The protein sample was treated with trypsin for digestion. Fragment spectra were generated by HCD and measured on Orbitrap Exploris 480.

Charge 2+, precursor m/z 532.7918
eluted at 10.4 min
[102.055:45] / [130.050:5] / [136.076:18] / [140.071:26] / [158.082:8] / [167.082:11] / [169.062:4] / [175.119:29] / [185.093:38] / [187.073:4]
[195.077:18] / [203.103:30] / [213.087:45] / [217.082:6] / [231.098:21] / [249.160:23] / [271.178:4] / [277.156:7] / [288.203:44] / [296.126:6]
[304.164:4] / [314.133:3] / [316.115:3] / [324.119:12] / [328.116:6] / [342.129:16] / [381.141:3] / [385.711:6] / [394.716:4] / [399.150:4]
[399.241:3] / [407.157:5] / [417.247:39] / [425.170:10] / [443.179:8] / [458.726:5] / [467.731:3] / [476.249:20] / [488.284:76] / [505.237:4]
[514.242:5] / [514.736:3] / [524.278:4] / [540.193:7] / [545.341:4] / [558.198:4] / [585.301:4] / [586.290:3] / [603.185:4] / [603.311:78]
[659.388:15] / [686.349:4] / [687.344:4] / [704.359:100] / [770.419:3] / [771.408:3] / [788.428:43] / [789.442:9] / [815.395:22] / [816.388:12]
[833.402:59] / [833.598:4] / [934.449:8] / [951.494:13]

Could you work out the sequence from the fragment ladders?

The uncharged mass of the precursor at m/z 532.7918 (2+) is 1063.569 Da.

y series | from C-terminus | start H2O + H+ (19.018):
y1 175.119: +156.101 = R
y2 304.164: +129.045 = E
y3 417.247: +113.083 = L/I
y4 545.341: +128.094 = K
y5 659.388: +114.047 = N
y6 788.428: +129.040 = E
y7 951.494: +163.066 = Y
Subtract the last y ion from the whole peptide (MH+): 113.08 = L/I

Matched to LYENKIER, 1063.566 Da calc. The steps do not tell L from I, so the letters chosen there are not shown by the ladders.

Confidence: secure
Peaks accounted for:
- y1, 175.119
- y2, 304.164
- y3, 417.247
- y4, 545.341
- y5, 659.388
- y6, 788.428
- y6++, 394.716
- y7, 951.494
- y7++, 476.249
- b2, 277.156
- y3-H2O, 399.241
- y6-H2O, 770.419
- y6-NH3, 771.408
- y6-H2O++, 385.711
- y7-NH3++, 467.731
- a2, 249.160
- precursor-NH3++, 524.278
- internal-YEN, 407.157
- imm(E), 102.055
- imm(Y), 136.076
Apparently also in the isolation window: ETETDAEIR [z=2] - b2 231.098, y2 288.203, y4 488.284, y5 603.311, y6 704.359, y7 833.402, y8 934.449